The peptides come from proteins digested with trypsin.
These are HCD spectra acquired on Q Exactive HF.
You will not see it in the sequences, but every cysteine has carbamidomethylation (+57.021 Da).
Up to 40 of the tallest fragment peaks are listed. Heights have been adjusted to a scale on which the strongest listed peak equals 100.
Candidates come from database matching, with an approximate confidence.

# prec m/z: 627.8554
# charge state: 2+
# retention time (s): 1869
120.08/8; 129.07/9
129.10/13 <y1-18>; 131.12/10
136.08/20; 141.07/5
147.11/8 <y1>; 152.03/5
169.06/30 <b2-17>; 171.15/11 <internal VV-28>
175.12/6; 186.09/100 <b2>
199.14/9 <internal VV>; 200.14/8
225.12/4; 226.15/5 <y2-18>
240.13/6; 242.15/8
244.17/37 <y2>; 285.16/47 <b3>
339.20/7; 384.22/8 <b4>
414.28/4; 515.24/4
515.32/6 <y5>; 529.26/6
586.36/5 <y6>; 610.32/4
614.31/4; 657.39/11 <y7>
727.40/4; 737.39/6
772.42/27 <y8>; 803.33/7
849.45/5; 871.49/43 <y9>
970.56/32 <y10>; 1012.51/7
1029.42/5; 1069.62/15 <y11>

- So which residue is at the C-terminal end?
  K, lysine.

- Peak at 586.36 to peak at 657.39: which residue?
  The gap amounts to 71.03; the matching residue is alanine (A) at residue mass 71.04.

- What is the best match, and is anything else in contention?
  GQVVVDAATGLPK
Match probability: 0.99

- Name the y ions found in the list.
  y1, y2, y5, y6, y7, y8, y9, y10 and y11.